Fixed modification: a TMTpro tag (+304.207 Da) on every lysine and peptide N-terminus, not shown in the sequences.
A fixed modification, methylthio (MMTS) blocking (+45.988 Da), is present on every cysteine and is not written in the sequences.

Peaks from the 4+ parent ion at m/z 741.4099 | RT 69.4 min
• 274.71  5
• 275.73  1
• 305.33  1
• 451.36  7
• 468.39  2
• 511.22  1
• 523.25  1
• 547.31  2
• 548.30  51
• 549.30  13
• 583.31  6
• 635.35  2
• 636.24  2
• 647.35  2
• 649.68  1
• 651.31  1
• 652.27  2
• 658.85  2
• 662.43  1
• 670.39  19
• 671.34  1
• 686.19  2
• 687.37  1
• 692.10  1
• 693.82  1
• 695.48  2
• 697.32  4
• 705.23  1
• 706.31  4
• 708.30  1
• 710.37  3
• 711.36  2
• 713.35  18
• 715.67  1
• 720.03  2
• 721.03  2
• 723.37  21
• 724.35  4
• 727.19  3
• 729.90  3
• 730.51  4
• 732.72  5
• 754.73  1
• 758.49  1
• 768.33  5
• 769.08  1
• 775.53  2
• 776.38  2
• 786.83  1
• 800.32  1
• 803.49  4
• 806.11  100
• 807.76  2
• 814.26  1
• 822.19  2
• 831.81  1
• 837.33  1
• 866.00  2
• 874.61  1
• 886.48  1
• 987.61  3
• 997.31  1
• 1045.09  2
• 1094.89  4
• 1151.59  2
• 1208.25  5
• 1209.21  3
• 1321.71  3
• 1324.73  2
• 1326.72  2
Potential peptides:
  FSM(+15.99)PGFKGEGPDVDVNLPK, probability 90%
  FSMP(+15.99)GFKGEGPDVDVNLPK, probability 10%
Mods: oxidation on M3
Elemental formula: C116[13C]21H215N25[15N]6O38S
Matched intensity: 57%
Cleavages seen: 5 of 18
Source protein: Neuroblast differentiation-associated protein AHNAK (AHNAK, Q09666)
Order not fixed by the main ion series: F1-K7, G8-E9, G10-V15, N16-L17
Assigned peaks (best match):
274.71: y2++
451.36: y1
548.30: y2
549.30: y2 13C
670.39: y10-H2O++
710.37: b7++
803.49: b9++
806.11: b17+++
1094.89: b15++
1208.25: b17++

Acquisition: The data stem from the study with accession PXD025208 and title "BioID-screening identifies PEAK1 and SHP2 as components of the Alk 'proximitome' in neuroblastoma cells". The origin of the sample is Homo sapiens. Sample details: strain: neuroblastoma cell line expressing inducible ALK-BirA*; material: cells; extract: streptavidin pull-down of biotinylated proteins. Proteins were digested with trypsin. Acquisition details: instrument Orbitrap Fusion Lumos, fragmentation CID. Fragments were measured at unit resolution, so match them within 0.5 m/z.